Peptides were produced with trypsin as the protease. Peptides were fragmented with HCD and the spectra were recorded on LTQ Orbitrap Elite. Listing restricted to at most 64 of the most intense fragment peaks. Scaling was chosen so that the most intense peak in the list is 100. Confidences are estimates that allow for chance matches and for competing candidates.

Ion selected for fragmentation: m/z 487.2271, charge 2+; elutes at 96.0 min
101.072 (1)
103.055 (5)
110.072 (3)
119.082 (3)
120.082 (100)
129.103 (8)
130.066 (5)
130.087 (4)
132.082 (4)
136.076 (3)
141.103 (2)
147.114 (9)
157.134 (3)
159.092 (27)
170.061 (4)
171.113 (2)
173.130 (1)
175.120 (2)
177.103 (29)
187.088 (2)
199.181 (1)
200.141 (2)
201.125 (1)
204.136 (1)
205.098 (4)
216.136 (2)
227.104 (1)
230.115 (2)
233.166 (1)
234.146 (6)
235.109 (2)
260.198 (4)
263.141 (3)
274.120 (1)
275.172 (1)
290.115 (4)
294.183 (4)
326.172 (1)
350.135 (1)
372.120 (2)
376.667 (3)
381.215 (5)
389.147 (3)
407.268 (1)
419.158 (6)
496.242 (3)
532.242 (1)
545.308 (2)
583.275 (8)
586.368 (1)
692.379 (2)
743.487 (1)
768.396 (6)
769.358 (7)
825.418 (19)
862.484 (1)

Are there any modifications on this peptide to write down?
No, none to report.

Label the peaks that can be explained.
147.114 [y1], 234.146 [y2], 381.215 [y3], 496.242 [y4], 583.275 [y5], 769.358 [y6], 205.098 [b2], 129.103 [y1-H2O], 130.087 [y1-NH3], 216.136 [y2-H2O], 376.667 [y6-NH3²⁺], 187.088 [b2-H2O], 177.103 [a2], 235.109 [internal FS], 274.120 [internal WS], 350.135 [internal SDF], 389.147 [internal WSD], 120.082 [Imm-F], 159.092 [Imm-W]

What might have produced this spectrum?
GFWSDFSK [almost certain]

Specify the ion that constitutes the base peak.
The m/z 120.082 peak is Imm-F, meaning the immonium ion of phenylalanine.

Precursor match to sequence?
Theoretical m/z 487.2243; mass error +5.7 ppm.